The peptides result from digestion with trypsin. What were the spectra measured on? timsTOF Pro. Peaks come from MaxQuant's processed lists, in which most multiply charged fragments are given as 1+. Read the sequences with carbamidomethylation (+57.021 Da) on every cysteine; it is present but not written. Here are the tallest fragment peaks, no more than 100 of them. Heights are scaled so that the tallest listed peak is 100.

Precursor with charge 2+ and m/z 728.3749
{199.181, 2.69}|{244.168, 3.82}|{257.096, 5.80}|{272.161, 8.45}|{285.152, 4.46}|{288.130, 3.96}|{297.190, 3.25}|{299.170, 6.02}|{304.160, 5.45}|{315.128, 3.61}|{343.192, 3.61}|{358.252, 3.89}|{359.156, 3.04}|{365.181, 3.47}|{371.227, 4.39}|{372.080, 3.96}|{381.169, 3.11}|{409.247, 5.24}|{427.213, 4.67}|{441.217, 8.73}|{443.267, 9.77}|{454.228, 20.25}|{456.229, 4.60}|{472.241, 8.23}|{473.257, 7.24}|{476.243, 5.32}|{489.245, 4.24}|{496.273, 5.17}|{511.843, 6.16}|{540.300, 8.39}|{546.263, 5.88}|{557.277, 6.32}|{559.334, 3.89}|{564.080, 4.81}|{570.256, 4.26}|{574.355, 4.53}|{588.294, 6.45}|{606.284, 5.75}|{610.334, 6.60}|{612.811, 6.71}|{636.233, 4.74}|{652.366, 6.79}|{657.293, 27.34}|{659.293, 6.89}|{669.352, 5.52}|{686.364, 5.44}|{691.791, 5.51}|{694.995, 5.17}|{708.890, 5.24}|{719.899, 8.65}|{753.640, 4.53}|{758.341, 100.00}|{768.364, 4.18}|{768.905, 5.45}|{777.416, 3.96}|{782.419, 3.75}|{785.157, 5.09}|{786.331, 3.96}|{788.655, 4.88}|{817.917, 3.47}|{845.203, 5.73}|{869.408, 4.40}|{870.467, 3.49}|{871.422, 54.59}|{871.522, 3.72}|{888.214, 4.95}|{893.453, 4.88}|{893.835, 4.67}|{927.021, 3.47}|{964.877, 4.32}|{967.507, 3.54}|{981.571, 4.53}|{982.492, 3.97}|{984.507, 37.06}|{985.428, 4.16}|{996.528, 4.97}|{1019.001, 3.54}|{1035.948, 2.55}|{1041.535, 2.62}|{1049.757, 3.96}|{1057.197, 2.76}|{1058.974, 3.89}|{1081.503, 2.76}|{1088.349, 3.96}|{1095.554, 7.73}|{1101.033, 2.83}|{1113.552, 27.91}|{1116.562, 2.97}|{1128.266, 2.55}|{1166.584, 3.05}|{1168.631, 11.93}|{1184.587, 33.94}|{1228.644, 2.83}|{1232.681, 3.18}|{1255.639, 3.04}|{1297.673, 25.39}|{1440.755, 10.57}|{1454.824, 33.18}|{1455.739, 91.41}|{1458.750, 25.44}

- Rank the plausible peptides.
  SAIAELLTSEHER
ID confidence: secure, 99%

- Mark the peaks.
  244.168 [a3] | 272.161 [b3] | 304.160 [y2] | 343.192 [b4] | 427.213 [y7-H2O^2] | 441.217 [y3] | 454.228 [b5-H2O] | 472.241 [b5] | 557.277 [y9^2] | 570.256 [y4] | 657.293 [y5] | 758.341 [y6] | 871.422 [y7] | 984.507 [y8] | 1095.554 [y9-H2O] | 1113.552 [y9] | 1166.584 [y10-H2O] | 1184.587 [y10] | 1297.673 [y11] | 1455.739 [precursor]

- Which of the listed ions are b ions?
  b3, b4 and b5.